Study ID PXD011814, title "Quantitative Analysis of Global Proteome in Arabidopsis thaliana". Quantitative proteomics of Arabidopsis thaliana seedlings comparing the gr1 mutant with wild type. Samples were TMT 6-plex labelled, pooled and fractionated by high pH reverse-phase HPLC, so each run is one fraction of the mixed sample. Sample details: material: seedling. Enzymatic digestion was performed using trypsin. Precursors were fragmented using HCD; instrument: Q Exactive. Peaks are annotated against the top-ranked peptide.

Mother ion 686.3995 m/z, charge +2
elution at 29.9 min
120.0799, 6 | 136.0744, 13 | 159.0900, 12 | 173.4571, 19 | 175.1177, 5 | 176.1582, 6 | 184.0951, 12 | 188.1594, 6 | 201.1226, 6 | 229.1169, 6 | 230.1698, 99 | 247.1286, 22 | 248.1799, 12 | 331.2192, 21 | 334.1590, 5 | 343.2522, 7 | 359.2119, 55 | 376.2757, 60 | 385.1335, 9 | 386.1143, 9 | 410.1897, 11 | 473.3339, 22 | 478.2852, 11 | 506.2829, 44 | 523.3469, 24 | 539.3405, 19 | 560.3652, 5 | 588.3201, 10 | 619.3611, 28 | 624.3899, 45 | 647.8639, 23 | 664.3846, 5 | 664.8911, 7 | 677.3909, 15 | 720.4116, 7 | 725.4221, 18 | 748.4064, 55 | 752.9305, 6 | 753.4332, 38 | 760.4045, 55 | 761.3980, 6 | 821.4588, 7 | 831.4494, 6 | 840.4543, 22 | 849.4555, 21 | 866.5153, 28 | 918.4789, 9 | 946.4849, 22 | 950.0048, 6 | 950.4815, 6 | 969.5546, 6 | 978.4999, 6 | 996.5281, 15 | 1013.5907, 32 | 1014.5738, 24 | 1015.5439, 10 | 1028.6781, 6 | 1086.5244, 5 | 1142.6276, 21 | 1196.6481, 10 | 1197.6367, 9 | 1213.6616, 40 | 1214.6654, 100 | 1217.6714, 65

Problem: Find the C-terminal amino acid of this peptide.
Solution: It is lysine (K).

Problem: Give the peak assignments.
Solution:
- 376.2757: y1
- 523.3469: y2
- 624.3899: y3
- 753.4332: y4
- 866.5153: y5
- 1013.5907: y6
- 359.2119: b1
- 506.2829: b2
- 619.3611: b3
- 748.4064: b4
- 849.4555: b5
- 996.5281: b6
- 831.4494: b5-H2O
- 978.4999: b6-H2O
- 331.2192: a1
- 478.2852: a2
- 720.4116: a4
- 821.4588: a5
- 677.3909: prec-H2O 2+
- 120.0799: Imm-F
- 230.1698: cleaved tag

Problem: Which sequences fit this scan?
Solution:
* (+229.16)-EFLETFK(+229.16) [0.99]

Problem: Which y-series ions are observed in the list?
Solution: y1, y2, y3, y4, y5 and y6.